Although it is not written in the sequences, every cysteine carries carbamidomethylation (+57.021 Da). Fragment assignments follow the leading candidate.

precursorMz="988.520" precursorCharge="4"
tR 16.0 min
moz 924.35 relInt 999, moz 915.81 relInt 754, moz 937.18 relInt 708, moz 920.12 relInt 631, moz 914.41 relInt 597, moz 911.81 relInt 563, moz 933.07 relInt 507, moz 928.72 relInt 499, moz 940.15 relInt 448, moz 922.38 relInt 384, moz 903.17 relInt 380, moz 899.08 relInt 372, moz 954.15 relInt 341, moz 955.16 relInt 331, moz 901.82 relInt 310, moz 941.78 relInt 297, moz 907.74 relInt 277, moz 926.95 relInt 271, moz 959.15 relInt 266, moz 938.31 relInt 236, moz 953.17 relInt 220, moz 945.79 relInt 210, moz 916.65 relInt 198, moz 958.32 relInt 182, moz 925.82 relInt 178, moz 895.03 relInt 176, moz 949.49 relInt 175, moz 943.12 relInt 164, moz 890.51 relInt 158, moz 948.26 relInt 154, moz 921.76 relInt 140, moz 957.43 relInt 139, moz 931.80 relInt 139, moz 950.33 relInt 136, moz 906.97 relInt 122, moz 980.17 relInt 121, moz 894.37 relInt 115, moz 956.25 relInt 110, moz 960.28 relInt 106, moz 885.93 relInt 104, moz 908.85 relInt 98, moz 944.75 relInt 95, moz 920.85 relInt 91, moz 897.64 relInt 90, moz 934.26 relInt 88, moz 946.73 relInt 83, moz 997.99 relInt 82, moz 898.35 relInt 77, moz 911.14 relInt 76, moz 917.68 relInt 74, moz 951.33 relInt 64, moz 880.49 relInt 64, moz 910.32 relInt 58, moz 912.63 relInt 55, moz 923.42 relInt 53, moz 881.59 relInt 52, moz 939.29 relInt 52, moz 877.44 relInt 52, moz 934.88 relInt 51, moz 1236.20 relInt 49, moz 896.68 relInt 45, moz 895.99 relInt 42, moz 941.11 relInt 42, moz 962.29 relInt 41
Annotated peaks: no ion series assigned
First choice: none found
Observed mass: 3950.051 Da

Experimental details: Protease for the digest: trypsin. The peptide ions were fragmented by CID. Fragments were measured at unit resolution, so match them within 0.5 m/z.